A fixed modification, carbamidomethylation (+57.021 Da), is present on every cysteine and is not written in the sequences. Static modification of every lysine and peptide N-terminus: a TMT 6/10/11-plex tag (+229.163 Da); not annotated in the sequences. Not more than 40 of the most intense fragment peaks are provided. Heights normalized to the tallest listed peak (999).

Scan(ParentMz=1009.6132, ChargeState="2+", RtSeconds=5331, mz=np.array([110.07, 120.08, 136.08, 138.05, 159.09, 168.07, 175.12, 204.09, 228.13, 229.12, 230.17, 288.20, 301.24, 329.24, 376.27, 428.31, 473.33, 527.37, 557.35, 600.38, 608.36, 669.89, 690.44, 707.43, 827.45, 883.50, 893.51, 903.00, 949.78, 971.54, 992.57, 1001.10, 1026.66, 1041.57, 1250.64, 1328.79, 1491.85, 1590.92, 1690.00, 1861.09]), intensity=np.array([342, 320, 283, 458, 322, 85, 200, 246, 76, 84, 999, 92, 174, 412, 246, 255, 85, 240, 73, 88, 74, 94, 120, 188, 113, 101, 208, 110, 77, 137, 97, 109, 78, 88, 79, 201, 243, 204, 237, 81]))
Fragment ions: 175.12 y1 +R, 288.20 y2 +I, 1026.66 y9, 1328.79 y12 +SNT, 1491.85 y13 +Y, 1590.92 y14 +V, 1690.00 y15 +V, 329.24 b1 +V, 428.31 b2 +V, 527.37 b3 +V, 690.44 b4 +Y, 992.57 b7 +SNT, 301.24 a1, 1001.10 prec-NH3 2+, 136.08 immonium Y, 230.17 tag ion
Sequence: VVVYSNTIQSIIAIIR
Est. probability: 0.90
Formula: C90[13C]4H161N22[15N]O25 | Monoisotopic mass: 2017.2139 Da | Explained intensity: 51% | Bonds covered: 7 of 15 | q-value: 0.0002 | Source protein: Guanine nucleotide-binding protein G(i) subunit alpha-3 (Gnai3, Q9DC51) | Residues: 71-86 | Species: Mus musculus | Measured neutral mass: 2017.212 Da | Order not fixed by the main ion series: S5-T7, I8-I14

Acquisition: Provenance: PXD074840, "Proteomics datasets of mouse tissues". The biological material was derived from Mus musculus. Recorded for this sample: strain: C57BL/6N; sex: male and female mixed in TMT set. Digestion of the proteins employed trypsin. Measured on Orbitrap Exploris 240 (HCD).